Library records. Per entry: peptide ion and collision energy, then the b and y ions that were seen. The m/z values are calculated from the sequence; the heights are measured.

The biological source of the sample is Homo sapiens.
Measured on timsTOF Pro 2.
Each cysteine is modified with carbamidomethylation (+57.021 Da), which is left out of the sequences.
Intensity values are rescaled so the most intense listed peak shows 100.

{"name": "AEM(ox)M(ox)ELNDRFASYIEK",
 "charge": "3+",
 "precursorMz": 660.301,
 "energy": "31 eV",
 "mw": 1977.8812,
 "ions": [[1427.59, 23, "b12"], [889.91, 49, "y14++"], [851.33, 26, "b7"], [816.39, 68, "y13++"], [795.83, 48, "b13++"], [742.87, 100, "y12++"], [710.37, 22, "y6"], [678.35, 50, "y11++"], [639.33, 37, "y5"], [624.20, 23, "b5"], [621.81, 23, "y10++"], [564.79, 41, "y9++"], [507.27, 46, "y8++"], [389.24, 56, "y3"], [348.12, 14, "b3"], [320.17, 30, "y5++"]]}

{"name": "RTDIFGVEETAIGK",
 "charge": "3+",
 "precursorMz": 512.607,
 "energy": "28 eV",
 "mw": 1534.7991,
 "ions": [[1219.60, 8, "b11"], [1050.55, 2, "y10"], [1047.51, 5, "b9"], [918.47, 15, "b8"], [903.48, 38, "y9"], [846.46, 34, "y8"], [789.43, 38, "b7"], [747.39, 92, "y7"], [690.36, 60, "b6"], [690.36, 100, "y13++"], [633.34, 16, "b5"], [618.35, 14, "y6"], [582.32, 9, "y11++"], [574.78, 18, "b10++"], [489.30, 14, "y5"], [486.27, 29, "b4"], [459.74, 13, "b8++"], [423.73, 9, "y8++"], [388.26, 19, "y4"], [374.20, 21, "y7++"], [373.18, 82, "b3"], [345.68, 13, "b6++"], [317.22, 20, "y3"], [258.16, 13, "b2"]]}

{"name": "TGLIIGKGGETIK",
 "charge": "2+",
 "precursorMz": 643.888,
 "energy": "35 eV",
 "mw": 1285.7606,
 "ions": [[1185.72, 10, "y12"], [1140.66, 14, "b12"], [1027.58, 20, "b11"], [1015.61, 13, "y10"], [926.53, 17, "b10"], [902.53, 33, "y9"], [789.45, 100, "y8"], [740.47, 21, "b8"], [732.43, 30, "y7"], [683.45, 22, "b7"], [604.33, 33, "y6"], [555.35, 29, "b6"], [547.31, 9, "y5"], [498.33, 19, "b5"], [490.29, 9, "y4"], [385.24, 39, "b4"], [361.24, 8, "y3"], [272.16, 30, "b3"], [260.20, 25, "y2"]]}

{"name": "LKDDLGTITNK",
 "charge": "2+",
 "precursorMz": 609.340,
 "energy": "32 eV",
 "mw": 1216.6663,
 "ions": [[976.49, 81, "y9"], [957.53, 75, "b9"], [861.47, 26, "y8"], [856.48, 34, "b8"], [746.44, 72, "y7"], [743.39, 65, "b7"], [642.35, 69, "b6"], [633.36, 100, "y6"], [576.34, 53, "y5"], [475.29, 42, "y4"], [472.24, 58, "b4"], [362.20, 80, "y3"], [357.21, 64, "b3"]]}

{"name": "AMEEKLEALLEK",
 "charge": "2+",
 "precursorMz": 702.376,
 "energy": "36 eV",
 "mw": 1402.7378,
 "ions": [[1257.64, 9, "b11"], [1201.67, 58, "y10"], [1128.60, 80, "b10"], [1072.62, 39, "y9"], [1015.51, 68, "b9"], [943.58, 88, "y8"], [902.43, 86, "b8"], [831.39, 51, "b7"], [815.49, 100, "y7"], [702.40, 39, "y6"], [702.35, 74, "b6"], [589.27, 47, "b5"], [573.36, 64, "y5"], [502.32, 79, "y4"], [461.17, 37, "b4"], [389.24, 54, "y3"], [332.13, 71, "b3"]]}

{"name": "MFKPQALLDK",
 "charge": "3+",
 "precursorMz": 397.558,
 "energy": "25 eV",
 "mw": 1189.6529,
 "ions": [[784.46, 100, "y7"], [703.36, 5, "b6"], [687.40, 4, "y6"], [559.34, 10, "y5"], [530.31, 60, "y9++"], [504.26, 21, "b4"], [488.31, 29, "y4"], [456.78, 29, "y8++"], [407.21, 26, "b3"], [392.73, 33, "y7++"], [375.22, 42, "y3"], [262.14, 19, "y2"]]}

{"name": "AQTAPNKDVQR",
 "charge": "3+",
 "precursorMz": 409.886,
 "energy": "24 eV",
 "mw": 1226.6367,
 "ions": [[856.46, 99, "y7"], [759.41, 38, "y6"], [645.37, 43, "y5"], [517.27, 49, "y4"], [514.78, 92, "y9++"], [428.74, 100, "y7++"], [402.25, 42, "y3"], [380.21, 92, "y6++"], [303.18, 25, "y2"]]}